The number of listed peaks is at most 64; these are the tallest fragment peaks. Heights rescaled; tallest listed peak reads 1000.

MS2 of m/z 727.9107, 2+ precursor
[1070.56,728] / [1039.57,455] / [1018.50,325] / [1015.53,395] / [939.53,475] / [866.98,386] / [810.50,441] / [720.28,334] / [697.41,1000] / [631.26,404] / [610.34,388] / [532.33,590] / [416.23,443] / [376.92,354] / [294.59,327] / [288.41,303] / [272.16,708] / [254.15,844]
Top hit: LSALMELPAIHIF
How sure: confident
Modifications: none
Error: +4.5 ppm
Backbone bonds with an ion: 6 of 12
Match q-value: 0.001
From protein: Transketolase (tkt, Q1CVV7)
Neutral mass: 1453.807 Da
Interpreted peaks: 254.15: b3-H2O+, 272.16: b3+, 416.23: y3+, 697.41: y6+, 810.50: y7+, 939.53: y8+, 1039.57: b10+, 1070.56: y9+

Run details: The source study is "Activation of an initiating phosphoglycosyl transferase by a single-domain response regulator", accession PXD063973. The sample comes from Myxococcus xanthus DK 1622. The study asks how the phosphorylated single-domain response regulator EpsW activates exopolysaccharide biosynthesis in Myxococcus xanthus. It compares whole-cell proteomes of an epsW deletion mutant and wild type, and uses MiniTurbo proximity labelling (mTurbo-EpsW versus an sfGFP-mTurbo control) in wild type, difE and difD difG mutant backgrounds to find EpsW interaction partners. Sample details: strain: DK1622 background; material: cells. Digestion was done with trypsin. Instrument: Orbitrap Exploris 480, HCD.